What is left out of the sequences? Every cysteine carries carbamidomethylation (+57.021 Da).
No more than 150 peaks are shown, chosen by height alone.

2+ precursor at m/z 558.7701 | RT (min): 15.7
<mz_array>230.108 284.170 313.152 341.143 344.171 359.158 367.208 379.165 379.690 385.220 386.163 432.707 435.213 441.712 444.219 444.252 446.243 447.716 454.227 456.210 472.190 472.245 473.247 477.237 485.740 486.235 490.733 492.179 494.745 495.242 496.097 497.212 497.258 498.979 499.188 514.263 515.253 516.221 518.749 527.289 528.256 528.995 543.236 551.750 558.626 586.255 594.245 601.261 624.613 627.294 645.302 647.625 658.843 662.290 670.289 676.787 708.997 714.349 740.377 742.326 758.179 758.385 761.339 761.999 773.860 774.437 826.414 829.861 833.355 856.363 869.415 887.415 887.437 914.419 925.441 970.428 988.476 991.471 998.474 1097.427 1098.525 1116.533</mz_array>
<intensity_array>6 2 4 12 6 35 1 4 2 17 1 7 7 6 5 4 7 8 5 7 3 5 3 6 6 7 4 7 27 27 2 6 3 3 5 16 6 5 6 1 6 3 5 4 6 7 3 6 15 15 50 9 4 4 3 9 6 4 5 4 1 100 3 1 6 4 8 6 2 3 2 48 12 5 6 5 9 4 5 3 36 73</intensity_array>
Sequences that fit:
* GATELMETHK (confidence 0.99)
Formula: C46H77N13O17S
Explained intensity: 56%
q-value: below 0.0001
Organism: Flavobacterium johnsoniae
Peak assignments: 284.170 y2, 341.143 b4-H2O, 359.158 b4, 367.208 y3-H2O, 379.690 y6²⁺, 385.220 y3, 435.213 y7-H2O²⁺, 444.219 y7²⁺, 454.227 b5-H2O, 472.245 b5, 485.740 y8-H2O²⁺, 486.235 y8-NH3²⁺, 494.745 y8²⁺, 495.242 y8²⁺ iso1, 514.263 y4, 627.294 y5-H2O, 645.302 y5, 740.377 y6-H2O, 758.385 y6, 833.355 b8, 869.415 y7-H2O, 887.437 y7, 970.428 b9, 988.476 y8, 1116.533 parent

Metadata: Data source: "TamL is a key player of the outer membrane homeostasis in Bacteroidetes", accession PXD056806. Sample from Flavobacterium johnsoniae. The sample: medium: CYE medium. Enzymatic digestion was performed using trypsin. Spectra were acquired on timsTOF Pro.